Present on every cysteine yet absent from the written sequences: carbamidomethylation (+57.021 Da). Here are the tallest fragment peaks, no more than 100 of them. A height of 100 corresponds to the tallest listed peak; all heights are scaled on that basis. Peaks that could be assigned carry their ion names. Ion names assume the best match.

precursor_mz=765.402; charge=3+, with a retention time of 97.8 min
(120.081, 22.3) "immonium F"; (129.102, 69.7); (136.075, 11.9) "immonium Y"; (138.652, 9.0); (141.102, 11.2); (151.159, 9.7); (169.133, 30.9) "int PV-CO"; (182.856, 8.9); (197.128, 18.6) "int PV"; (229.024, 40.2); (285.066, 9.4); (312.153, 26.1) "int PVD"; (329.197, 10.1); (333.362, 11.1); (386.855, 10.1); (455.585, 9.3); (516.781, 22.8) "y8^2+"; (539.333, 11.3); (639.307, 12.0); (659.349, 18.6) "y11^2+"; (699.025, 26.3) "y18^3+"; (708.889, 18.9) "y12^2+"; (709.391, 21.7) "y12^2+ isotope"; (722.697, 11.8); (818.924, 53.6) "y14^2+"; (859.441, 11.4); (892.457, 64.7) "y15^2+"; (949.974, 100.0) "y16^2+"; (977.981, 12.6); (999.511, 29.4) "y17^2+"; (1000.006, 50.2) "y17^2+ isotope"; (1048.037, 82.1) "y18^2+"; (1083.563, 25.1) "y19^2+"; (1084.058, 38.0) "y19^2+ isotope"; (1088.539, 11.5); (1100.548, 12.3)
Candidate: KAPVDFGYVGIDSILEQMRR
Confidence: 90%
Mods: none
Calculated mass: 2293.1889 Da
Share of listed intensity explained: 70%
Bonds covered: 9 of 19
Protein: Septin-9 (SEPTIN9, Q9UHD8)
Position in protein: 271-290
Species: Homo sapiens
Order taken from the database: G7-Y8, G10-D12, S13-R20

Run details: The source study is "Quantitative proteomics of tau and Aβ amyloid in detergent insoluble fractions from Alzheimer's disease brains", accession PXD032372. The sample was prepared from Homo sapiens. The sample: material: frontal cortex; clinical group: Alzheimer's disease. The sample was digested using Lys-N. MS/MS on Orbitrap Eclipse, fragmentation by HCD.